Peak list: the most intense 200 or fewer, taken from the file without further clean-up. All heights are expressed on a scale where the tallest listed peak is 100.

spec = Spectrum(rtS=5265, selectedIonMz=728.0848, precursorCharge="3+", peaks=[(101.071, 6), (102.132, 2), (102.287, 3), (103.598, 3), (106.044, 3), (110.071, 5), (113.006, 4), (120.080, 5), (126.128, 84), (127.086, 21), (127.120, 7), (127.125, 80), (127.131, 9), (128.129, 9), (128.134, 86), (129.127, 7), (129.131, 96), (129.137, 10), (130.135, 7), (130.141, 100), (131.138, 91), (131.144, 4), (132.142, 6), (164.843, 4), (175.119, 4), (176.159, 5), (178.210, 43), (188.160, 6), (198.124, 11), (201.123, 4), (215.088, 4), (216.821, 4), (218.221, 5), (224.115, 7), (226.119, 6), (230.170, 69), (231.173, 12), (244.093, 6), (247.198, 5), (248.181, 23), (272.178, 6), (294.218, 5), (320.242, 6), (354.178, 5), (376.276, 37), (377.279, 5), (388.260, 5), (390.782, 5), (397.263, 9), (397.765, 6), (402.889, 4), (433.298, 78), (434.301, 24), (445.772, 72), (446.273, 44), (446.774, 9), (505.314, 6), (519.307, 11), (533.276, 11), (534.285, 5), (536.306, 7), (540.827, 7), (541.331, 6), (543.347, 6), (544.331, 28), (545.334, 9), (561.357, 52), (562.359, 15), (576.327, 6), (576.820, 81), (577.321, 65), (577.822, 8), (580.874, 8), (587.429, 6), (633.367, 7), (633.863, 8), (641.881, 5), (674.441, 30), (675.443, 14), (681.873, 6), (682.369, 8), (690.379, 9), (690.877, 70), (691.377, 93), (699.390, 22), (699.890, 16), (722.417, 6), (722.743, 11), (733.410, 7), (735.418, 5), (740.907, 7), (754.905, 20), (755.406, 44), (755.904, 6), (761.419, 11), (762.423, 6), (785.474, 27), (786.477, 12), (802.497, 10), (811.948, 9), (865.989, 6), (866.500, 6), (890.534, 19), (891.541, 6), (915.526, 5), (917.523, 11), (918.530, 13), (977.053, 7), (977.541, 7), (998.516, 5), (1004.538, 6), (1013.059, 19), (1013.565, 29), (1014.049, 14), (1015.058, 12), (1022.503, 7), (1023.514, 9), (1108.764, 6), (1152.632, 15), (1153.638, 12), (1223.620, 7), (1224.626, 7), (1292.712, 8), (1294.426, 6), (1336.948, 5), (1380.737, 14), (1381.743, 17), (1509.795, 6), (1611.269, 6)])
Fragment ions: y1 +K(tmt) 376.276, y2 +G 433.298, y3 +Q 561.357, y4 +L 674.441, y5 +Q 802.497, y6 +D 917.523, y9 +FN(deam)L 1292.712, b1 +(tmt)-K(tmt) 587.429, b1++ 294.218, b3++ +TS 388.260, b4 +D 890.534, b4++ 445.772, b5++ +F 519.307, b6 +N(deam) 1152.632, b6++ 576.820, b7++ +L 633.367, b8 +D 1380.737, b8++ 690.877, b9++ +Q 754.905, y3-H2O 543.347, y3-NH3 544.331, y5-NH3 785.474, b8-H2O++ 681.873, b8-NH3++ 682.369, DQ internal 244.093, imm. Q 101.071, imm. F 120.080, tag ion 230.170, tag reporter 126.128, tag reporter 127.120, tag reporter 127.125, tag reporter 127.131, tag reporter 128.129, tag reporter 128.134, tag reporter 129.127, tag reporter 129.131, tag reporter 129.137, tag reporter 130.135, tag reporter 130.141, tag reporter 131.138, tag reporter 131.144, tag reporter iso1 132.142, tag ion iso1 231.173, y1 iso1 377.279, y2 iso1 434.301, b4++ iso1 446.273, b4++ iso2 446.774, y3-NH3 iso1 545.334, y3 iso1 562.359, b6++ iso1 577.321, b6++ iso2 577.822, y4 iso1 675.443, b8++ iso1 691.377, y5-NH3 iso1 786.477, b4 iso1 891.541, b6 iso1 1153.638, b8 iso1 1381.743
Interpretation: (tmt)-K(tmt)TSDFN(deam)LDQLQGK(tmt) (99%)
Elemental formula: C88[13C]12H163N20[15N]3O30; Explained intensity: 72%; Cleavages seen: 11 of 12; Protein: Serotransferrin (TF, A0ABI7XZV6); Location: 122-134; Neutral mass: 2181.233 Da; Order taken from the database: T2-S3

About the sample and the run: The material is from Felis catus. The peptides come from proteins digested with trypsin. Mass spectrometer used: Orbitrap Fusion Lumos.